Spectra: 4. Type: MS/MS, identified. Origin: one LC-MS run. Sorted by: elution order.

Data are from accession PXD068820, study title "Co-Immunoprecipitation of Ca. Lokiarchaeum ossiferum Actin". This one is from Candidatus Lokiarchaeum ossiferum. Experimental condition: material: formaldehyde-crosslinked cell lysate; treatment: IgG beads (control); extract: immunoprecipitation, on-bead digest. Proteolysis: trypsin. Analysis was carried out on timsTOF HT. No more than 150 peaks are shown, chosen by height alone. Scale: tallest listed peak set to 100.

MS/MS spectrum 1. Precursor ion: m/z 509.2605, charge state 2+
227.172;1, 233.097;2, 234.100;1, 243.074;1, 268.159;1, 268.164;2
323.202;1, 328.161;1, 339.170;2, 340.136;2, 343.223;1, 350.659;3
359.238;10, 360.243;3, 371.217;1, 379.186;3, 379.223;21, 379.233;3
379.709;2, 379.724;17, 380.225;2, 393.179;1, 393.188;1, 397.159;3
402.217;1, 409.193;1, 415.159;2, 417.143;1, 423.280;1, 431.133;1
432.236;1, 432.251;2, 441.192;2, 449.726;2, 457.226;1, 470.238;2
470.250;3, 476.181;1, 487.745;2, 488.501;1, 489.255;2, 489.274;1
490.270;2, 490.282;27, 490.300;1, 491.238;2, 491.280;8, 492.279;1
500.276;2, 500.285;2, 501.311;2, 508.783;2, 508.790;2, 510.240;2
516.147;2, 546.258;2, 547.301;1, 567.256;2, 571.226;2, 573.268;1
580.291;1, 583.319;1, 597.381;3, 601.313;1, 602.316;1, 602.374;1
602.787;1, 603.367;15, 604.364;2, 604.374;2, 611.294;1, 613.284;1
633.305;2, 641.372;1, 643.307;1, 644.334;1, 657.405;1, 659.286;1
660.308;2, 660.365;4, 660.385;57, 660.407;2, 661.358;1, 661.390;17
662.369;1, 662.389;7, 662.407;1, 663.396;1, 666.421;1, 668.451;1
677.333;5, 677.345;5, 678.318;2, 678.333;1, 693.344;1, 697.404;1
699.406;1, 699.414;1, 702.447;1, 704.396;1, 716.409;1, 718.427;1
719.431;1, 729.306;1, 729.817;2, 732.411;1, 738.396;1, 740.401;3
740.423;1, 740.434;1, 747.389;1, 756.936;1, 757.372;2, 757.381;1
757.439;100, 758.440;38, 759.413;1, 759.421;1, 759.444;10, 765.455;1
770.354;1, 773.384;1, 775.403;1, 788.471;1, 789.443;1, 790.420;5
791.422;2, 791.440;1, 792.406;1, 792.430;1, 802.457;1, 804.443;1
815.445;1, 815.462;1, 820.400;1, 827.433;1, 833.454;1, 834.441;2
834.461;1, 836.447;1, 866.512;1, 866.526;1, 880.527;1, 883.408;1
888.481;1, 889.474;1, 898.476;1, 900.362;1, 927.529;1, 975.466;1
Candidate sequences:
1) EMPGLMALR [0.99]
Protein's organism: Candidatus Lokiarchaeum
Fragment matches: 233.097: a2, 234.100: a2 13C, 268.164: int PGL, 340.136: b3-18, 359.238: y3, 360.243: y3 13C, 379.223: y7^2, 379.724: y7^2 13C, 380.225: y7^2 13C2, 397.159: b4-18, 415.159: b4, 490.282: y4, 603.367: y5, 604.374: y5 13C, 659.286: b6, 660.385: y6, 661.390: y6 13C, 662.389: y6 13C2, 663.396: y6 13C3, 740.423: y7-17, 757.439: y7, 758.440: y7 13C, 759.444: y7 13C2, 888.481: y8

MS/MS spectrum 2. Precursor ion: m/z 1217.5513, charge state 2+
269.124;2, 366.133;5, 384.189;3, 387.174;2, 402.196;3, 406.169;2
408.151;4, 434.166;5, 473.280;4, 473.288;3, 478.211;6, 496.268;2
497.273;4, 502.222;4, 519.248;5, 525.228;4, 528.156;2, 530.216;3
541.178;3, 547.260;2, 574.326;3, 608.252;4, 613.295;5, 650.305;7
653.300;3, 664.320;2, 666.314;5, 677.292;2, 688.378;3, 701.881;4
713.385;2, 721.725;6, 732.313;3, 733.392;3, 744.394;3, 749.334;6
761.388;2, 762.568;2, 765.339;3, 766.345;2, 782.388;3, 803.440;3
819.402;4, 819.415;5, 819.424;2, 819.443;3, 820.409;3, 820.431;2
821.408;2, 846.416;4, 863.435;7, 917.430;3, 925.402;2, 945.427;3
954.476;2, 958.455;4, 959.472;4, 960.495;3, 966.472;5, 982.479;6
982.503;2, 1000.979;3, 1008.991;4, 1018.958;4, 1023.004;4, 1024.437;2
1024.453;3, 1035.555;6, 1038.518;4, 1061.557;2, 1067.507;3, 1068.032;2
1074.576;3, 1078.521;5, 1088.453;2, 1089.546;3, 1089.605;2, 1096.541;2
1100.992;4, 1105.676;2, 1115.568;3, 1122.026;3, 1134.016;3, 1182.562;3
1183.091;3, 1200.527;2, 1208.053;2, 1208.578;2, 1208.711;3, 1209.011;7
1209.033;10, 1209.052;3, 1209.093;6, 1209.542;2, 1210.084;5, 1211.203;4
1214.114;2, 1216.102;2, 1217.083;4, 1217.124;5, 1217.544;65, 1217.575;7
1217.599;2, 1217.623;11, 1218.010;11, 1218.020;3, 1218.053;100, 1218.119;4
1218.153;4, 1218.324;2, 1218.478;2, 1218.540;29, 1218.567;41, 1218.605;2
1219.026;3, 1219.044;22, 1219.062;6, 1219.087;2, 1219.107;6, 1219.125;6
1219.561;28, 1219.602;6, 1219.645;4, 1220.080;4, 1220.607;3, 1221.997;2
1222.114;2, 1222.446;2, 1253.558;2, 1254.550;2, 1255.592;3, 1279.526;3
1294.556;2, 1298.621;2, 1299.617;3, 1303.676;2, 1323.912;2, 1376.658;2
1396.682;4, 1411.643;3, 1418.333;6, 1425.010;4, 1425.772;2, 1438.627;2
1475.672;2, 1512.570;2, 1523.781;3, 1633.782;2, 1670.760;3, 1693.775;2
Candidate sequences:
1) GDNFIFAC(cam)VNNEAYMNTGIQR [0.90]
Protein's organism: Candidatus Lokiarchaeum
Fragment matches: 406.169: a4, 434.166: b4, 473.280: y4, 530.216: b5-17, 547.260: b5, 574.326: y5, 677.292: b6-17, 688.378: y6, 819.415: y7, 925.402: b8, 982.479: y8, 1000.979: y17^2, 1024.453: b9, 1182.562: y10, 1209.033: parent-17^2, 1209.542: parent-17^2 13C, 1217.544: parent^2

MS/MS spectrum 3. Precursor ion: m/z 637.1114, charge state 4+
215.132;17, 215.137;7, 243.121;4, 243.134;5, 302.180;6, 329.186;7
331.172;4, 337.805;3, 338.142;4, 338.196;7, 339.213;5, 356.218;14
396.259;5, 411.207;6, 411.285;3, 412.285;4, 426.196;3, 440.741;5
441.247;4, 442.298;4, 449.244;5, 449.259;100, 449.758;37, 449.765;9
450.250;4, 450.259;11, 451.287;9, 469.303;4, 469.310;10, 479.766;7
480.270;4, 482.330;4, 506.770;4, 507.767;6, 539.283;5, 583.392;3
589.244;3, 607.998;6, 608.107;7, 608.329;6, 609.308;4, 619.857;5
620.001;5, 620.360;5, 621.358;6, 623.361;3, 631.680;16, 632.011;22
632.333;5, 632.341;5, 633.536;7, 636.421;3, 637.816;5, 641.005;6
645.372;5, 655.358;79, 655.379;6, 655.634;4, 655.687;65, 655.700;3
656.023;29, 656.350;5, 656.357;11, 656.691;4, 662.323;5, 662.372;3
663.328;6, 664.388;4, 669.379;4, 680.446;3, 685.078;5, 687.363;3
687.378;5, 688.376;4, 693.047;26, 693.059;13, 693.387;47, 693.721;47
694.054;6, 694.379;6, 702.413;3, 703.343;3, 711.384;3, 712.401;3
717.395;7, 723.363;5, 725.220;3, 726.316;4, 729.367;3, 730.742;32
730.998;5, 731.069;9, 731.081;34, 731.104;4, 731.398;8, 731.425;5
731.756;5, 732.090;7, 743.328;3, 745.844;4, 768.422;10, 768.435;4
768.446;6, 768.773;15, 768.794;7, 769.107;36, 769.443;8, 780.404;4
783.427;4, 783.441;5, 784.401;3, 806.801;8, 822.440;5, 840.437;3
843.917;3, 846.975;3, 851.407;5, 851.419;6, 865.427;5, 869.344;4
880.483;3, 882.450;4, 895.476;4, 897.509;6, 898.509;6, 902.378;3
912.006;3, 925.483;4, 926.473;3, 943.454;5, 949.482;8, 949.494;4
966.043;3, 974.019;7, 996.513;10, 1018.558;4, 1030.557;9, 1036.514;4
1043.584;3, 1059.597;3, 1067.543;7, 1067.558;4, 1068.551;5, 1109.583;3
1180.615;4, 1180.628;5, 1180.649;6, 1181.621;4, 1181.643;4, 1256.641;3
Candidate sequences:
1) EIILIAATNRPDILDPALMRPGR [0.90]
Protein's organism: Candidatus Lokiarchaeum
Fragment matches: 215.137: a2, 243.134: b2, 356.218: b3, 440.741: y8-17^2, 449.259: y8^2, 449.758: y8^2 13C, 450.259: y8^2 13C2, 451.287: b4-18, 469.303: b4, 506.770: y9^2, 607.998: y16^3, 608.329: y16^3 13C, 619.857: y11^2, 620.360: y11^2 13C, 631.680: y17^3, 632.011: y17^3 13C, 632.341: y17^3 13C2, 645.372: b12-18^2, 655.358: y18^3, 655.687: y18^3 13C, 656.023: y18^3 13C2, 656.357: y18^3 13C3, 693.047: y19^3, 693.387: y19^3 13C, 693.721: y19^3 13C2, 694.054: y19^3 13C3, 712.401: y6-17, 730.742: y20^3, 731.081: y20^3 13C, 768.435: y21^3, 783.427: y7-17, 880.483: y8-17, 897.509: y8, 898.509: y8 13C, 974.019: y18-17^2, 1030.557: y19-17^2

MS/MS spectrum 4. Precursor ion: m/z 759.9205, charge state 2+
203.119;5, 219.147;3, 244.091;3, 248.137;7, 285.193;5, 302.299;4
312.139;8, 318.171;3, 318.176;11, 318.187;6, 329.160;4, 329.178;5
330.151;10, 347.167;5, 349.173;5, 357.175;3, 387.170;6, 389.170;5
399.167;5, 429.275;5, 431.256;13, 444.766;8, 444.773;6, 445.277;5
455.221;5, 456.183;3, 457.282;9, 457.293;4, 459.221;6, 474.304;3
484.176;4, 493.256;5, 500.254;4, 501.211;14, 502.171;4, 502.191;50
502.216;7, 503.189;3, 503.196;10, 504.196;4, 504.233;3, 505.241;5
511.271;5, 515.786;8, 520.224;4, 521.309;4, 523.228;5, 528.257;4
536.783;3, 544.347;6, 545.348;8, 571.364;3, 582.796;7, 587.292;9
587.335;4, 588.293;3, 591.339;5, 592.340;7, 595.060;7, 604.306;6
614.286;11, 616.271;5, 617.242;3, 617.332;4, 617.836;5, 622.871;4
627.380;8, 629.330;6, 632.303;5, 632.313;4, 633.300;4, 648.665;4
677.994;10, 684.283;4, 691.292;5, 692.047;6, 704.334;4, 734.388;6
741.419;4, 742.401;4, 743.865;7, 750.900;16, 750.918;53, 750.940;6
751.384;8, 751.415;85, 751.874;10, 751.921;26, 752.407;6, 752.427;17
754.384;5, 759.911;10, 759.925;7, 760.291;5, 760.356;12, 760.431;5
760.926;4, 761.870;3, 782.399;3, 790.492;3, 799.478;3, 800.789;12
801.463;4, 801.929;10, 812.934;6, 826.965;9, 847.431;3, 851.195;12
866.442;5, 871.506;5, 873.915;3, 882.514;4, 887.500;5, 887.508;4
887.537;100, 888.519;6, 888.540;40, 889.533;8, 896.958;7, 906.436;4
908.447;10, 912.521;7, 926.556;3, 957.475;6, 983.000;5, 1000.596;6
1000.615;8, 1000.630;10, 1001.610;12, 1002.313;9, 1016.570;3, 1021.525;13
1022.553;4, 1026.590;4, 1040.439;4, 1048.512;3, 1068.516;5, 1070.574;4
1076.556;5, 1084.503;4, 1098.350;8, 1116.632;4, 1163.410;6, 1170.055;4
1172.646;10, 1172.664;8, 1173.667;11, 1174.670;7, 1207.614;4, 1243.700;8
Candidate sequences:
1) QFAGDIPFVLIGNK [0.99]
Protein's organism: Candidatus Lokiarchaeum
Fragment matches: 244.091: int AGD, 248.137: a2, 318.176: y3, 329.160: b3-18, 347.167: b3, 357.175: int AGDI, 387.170: b4-17, 431.256: y4, 457.282: int IPFV, 501.211: b5-18, 502.191: b5-17, 502.216: b5-18 13C, 503.196: b5-17 13C, 504.196: b5-17 13C2, 544.347: y5, 604.306: a6, 614.286: b6-18, 627.380: int PFVLIG, 632.303: b6, 750.918: parent-18^2, 751.415: parent-17^2, 751.921: parent-17^2 13C, 752.427: parent-17^2 13C2, 790.492: y7, 887.537: y8, 888.540: y8 13C, 957.475: b9-18, 1000.615: y9, 1070.574: b10-18, 1172.664: y11, 1173.667: y11 13C, 1174.670: y11 13C2, 1243.700: y12